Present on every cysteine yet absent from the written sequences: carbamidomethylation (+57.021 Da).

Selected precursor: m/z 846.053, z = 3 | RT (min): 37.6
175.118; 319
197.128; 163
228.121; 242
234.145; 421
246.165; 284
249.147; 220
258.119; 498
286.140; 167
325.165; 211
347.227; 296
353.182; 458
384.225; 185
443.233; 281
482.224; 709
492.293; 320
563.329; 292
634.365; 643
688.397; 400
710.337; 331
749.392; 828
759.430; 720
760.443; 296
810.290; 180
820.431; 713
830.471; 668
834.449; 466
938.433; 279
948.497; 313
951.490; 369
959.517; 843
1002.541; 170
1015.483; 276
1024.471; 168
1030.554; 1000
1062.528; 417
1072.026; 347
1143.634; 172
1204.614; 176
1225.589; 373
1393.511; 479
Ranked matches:
1. SSYGEGDNPDGGEQIAEAANNLLSK (confidence 0.90)
Modified residues: none
Calculated monoisotopic mass: 2535.1361 Da
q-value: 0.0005
Order taken from the database: S1-N8, P9-Q14, N20-L22, S24-K25
Labelled peaks:
175.118; 319 [none]
197.128; 163 [none]
228.121; 242 [none]
234.145; 421 [y2]
246.165; 284 [none]
249.147; 220 [none]
258.119; 498 [none]
286.140; 167 [none]
325.165; 211 [none]
347.227; 296 [y3]
353.182; 458 [none]
384.225; 185 [none]
443.233; 281 [none]
482.224; 709 [none]
492.293; 320 [none]
563.329; 292 [none]
634.365; 643 [none]
688.397; 400 [y6]
710.337; 331 [none]
749.392; 828 [none]
759.430; 720 [y7]
760.443; 296 [none]
810.290; 180 [b8]
820.431; 713 [none]
830.471; 668 [y8]
834.449; 466 [none]
938.433; 279 [none]
948.497; 313 [none]
951.490; 369 [none]
959.517; 843 [y9]
1002.541; 170 [none]
1015.483; 276 [none]
1024.471; 168 [none]
1030.554; 1000 [y10]
1062.528; 417 [none]
1072.026; 347 [none]
1143.634; 172 [y11]
1204.614; 176 [none]
1225.589; 373 [none]
1393.511; 479 [b14]

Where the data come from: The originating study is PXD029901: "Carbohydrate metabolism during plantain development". The sample was prepared from Musa AAB Group. Conditions of this sample: material: fruit pulp; extract: phenol extraction, ammonium acetate precipitation, tryptic digest. Proteolysis: trypsin. Acquisition was done on Q Exactive.